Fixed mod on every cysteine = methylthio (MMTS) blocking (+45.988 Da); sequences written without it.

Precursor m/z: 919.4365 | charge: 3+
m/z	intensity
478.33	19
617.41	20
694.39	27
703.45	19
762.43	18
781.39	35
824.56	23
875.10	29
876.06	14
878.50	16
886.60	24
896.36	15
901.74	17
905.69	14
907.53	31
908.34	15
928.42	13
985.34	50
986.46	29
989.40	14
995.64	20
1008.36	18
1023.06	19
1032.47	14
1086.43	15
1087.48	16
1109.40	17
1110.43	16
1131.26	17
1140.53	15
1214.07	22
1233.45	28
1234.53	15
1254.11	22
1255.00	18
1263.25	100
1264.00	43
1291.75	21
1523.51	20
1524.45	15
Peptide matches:
1. AGEFTNFQLTGSNGVFTGFSSEFVGR	0.90
Mods: none; Chemical formula: C124H178N32O40; Calculated monoisotopic mass: 2755.2878 Da; Error: -0.1 ppm; Explained intensity: 67%; Bonds covered: 12 of 25; From protein: 11S globulin seed storage protein 2-like protein (BEMITA_LOCUS11087, A0A7S5HFX6); Residues the ladder does not order: A1-F7, Q8-L9, G11-V15, S21-E22, F23-V24
Explained peaks: 478.33 -> y4; 617.41 -> y11^2; 694.39 -> y6; 762.43 -> b15^2; 781.39 -> y7; 824.56 -> y16^2; 875.10 -> y17^2; 886.60 -> b17^2; 928.42 -> y8; 985.34 -> y9; 986.46 -> y9 iso1; 995.64 -> y19^2; 1008.36 -> b9; 1023.06 -> b20-H2O^2; 1032.47 -> b20^2; 1086.43 -> y10; 1109.40 -> b10; 1233.45 -> y11; 1234.53 -> y11 iso1; 1254.11 -> b24-H2O^2; 1263.25 -> b24^2; 1291.75 -> b25^2; 1523.51 -> b15; 1524.45 -> b15 iso1

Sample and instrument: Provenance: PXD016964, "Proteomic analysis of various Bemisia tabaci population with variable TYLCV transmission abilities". The analysed material came from Bemisia tabaci. The sample: material: whole adult insects; medium: cotton seedlings. Protease used: trypsin. Instrument | LTQ Orbitrap Velos. Expect fragment mass errors of up to 0.5 m/z.